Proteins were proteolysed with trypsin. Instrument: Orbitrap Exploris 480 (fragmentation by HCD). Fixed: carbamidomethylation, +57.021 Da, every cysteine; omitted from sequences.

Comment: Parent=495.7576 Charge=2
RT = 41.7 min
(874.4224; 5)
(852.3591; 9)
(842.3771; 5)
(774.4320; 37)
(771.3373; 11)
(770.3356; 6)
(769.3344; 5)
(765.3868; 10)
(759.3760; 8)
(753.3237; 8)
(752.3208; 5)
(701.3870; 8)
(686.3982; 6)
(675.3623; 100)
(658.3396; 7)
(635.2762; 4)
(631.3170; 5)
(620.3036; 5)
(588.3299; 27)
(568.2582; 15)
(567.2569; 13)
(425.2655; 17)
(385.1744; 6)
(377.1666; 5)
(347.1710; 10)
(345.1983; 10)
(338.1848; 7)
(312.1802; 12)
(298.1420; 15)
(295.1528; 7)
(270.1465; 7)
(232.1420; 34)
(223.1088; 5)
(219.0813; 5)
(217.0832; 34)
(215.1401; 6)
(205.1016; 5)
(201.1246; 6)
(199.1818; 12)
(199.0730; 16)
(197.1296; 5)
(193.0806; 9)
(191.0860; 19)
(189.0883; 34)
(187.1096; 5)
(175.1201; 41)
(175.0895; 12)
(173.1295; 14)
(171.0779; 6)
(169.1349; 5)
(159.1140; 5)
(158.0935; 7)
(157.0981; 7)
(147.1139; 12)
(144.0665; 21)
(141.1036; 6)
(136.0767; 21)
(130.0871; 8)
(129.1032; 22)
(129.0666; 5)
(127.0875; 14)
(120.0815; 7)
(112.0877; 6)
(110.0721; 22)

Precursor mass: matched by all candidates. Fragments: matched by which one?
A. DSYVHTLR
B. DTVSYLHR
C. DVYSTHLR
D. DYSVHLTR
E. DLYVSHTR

B = DTVSYLHR. Counting the matched b and y ions gives 1 for A, 8 for B, 2 for C, 1 for D and 1 for E.

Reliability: 99%
Explained peaks: 110.0721 -> imm. H, 112.0877 -> imm. R-NH3, 136.0767 -> imm. Y, 158.0935 -> y1-NH3, 159.1140 -> int. VS-CO, 173.1295 -> int. TV-CO, 175.1201 -> y1, 187.1096 -> int. VS, 189.0883 -> a2, 199.0730 -> b2-H2O, 201.1246 -> int. TV, 217.0832 -> b2, 295.1528 -> y2-NH3, 298.1420 -> b3-H2O, 312.1802 -> y2, 338.1848 -> y5++, 385.1744 -> b4-H2O, 425.2655 -> y3, 588.3299 -> y4, 658.3396 -> y5-NH3, 675.3623 -> y5, 774.4320 -> y6